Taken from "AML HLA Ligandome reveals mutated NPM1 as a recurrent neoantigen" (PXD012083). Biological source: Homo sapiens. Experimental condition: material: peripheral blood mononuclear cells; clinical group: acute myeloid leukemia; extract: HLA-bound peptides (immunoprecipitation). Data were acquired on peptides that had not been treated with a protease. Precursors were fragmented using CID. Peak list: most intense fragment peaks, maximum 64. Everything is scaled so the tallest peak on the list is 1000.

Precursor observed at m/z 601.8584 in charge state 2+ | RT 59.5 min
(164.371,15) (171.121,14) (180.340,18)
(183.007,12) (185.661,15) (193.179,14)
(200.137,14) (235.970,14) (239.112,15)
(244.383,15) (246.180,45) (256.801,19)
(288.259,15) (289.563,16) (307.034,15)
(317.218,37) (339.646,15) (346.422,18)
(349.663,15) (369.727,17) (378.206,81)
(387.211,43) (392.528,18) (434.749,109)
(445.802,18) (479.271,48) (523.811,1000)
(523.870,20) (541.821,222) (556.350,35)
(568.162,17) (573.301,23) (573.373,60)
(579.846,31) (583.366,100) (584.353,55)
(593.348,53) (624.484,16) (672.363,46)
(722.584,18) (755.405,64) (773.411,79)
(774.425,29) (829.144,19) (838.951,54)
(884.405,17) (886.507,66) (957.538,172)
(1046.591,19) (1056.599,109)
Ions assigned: 246.180 = y2 +VK, 317.218 = y3 +A, 1046.591 = y10, 523.811 = y10(2+), 573.301 = b5, 672.363 = b6 +V, 773.411 = b7 +T, 387.211 = b7(2+), 886.507 = b8 +L, 957.538 = b9 +A, 479.271 = b9(2+), 1056.599 = b10 +V, 755.405 = b7-H2O, 378.206 = b7-H2O(2+), 434.749 = b8-H2O(2+), 593.348 = p-NH3(2+)
Plausible peptides:
1) RVSTEVTLAVK: 99%
Formula: C52H95N15O17
Precursor error: -0.7 ppm
Share of listed intensity explained: 67%
Bonds covered: 7 of 10
Stretches of unproven order: V2-E5